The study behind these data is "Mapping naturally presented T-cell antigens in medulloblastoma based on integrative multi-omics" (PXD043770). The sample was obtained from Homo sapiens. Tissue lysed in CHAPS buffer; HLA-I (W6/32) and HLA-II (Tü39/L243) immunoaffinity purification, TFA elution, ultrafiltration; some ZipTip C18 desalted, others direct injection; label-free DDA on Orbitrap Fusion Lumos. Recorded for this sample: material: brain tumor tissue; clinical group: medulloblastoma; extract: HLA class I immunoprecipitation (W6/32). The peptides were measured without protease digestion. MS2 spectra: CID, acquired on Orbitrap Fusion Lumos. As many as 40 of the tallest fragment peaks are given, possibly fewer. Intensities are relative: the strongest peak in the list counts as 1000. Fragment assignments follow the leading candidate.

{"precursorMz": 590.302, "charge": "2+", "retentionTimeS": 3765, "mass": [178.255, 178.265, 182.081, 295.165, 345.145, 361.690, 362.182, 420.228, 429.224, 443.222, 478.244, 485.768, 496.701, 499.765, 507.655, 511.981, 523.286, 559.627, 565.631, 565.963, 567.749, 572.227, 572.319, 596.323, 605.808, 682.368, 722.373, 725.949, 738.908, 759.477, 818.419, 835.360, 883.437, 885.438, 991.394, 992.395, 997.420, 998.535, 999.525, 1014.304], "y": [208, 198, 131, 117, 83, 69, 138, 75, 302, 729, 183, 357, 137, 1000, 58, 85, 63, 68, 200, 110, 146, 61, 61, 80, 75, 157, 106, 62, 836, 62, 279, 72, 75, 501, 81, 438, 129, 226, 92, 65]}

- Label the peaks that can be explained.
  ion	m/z
y1+	182.081
y2+	295.165
b6++	361.690
b3+	362.182
b7++	443.222
y7++	478.244
b8++	499.765
b6+	722.373
y6+	818.419
b7+	885.438

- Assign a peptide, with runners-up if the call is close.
  * (-17.03)-QLHGRFYLY (99%)

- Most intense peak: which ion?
  Ion b8++ is the peak at m/z 499.765: the first 8 residues (QLHGRFYL), charge 2+.

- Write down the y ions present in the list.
  y1, y2, y6 and y7.

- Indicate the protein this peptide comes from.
  WD repeat-containing protein 81 (WDR81, Q562E7), residues 975 to 983.

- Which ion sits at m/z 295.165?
  The signal at m/z 295.165 corresponds to y2+, namely the last 2 residues (LY), charge 1+.